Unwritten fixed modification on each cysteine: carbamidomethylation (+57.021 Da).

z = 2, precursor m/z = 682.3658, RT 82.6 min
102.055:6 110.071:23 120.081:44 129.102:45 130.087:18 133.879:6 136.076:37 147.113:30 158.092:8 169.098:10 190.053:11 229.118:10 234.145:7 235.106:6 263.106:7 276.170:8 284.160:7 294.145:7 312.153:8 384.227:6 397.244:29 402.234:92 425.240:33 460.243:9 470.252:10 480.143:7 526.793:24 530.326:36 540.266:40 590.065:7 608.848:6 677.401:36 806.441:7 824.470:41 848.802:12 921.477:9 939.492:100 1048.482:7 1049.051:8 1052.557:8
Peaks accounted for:
imm(F)	120.08
y1-H2O	129.10
y1-NH3	130.09
y1	147.11
int PA	169.10
int ID	229.12
y2	234.15
int FK	276.17
a3	284.16
b3-H2O	294.15
b3	312.15
y4-H2O	384.23
a4	397.24
y4	402.23
b4	425.24
y8^2+	470.25
y9^2+	526.79
y5	530.33
b5	540.27
y6	677.40
y7	824.47
y8-H2O	921.48
y8	939.49
Putative peptide: [Gln->pyro-Glu]-QSIIDFFKPASK, 0.99
Modified residues: cyclisation to pyroglutamate on the N-terminus; Precursor mass error: -1.0 ppm; Backbone bonds with an ion: 8 of 11; Organism: Homo sapiens; Measured neutral mass: 1362.717 Da; Residues the ladder does not order: Q1-I3, P9-A10

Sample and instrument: Biological source: Homo sapiens. Experimental condition: strain: U2OS; treatment: hydroxyurea; time: 2 h; extract: His10-SUMO-2 conjugate purification (denaturing). The protein sample was treated with trypsin for digestion. Fragmented by HCD.